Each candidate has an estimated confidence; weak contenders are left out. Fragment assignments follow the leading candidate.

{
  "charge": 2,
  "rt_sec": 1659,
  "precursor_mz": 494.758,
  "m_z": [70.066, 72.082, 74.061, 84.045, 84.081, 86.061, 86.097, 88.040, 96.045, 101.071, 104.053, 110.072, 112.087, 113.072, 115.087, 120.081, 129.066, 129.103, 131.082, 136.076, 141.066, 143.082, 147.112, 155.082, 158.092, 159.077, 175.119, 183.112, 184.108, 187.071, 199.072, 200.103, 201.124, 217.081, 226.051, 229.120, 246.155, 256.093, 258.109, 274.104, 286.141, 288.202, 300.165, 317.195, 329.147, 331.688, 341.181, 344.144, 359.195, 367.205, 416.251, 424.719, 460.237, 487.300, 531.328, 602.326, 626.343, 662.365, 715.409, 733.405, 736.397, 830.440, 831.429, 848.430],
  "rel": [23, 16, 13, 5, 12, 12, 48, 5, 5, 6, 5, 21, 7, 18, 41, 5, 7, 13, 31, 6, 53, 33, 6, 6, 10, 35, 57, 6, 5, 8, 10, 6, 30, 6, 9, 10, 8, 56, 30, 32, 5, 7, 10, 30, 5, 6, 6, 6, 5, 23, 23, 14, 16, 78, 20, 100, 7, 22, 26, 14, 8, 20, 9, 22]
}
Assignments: immonium V at 72.082, immonium T at 74.061, immonium L/I at 86.097, immonium D at 88.040, immonium R-17 at 112.087, int AA-28 at 115.087, a2 at 131.082, b2-18 at 141.066, int AA at 143.082, y1-17 at 158.092, b2 at 159.077, y1 at 175.119, int DA at 187.071, int TD-18 at 199.072, int DL-28 at 201.124, int TD at 217.081, int DL at 229.120, y2 at 246.155, b3-18 at 256.093, b3 at 274.104, int DAV at 286.141, y3-17 at 300.165, y3 at 317.195, int DLD at 344.144, y5 at 487.300, y6 at 602.326, y7 at 715.409, y8 at 830.440
Candidate sequences:
* GTDLDAVAAR (0.99)
Matched intensity: 65%
Bonds covered: 7 of 9

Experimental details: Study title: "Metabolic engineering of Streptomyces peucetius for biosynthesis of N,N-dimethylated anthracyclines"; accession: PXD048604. In terms of species, the sample is from Streptomyces peucetius subsp. caesius. The proteins underwent trypsin digestion. The spectra come from Q Exactive HF, and fragmentation was by HCD.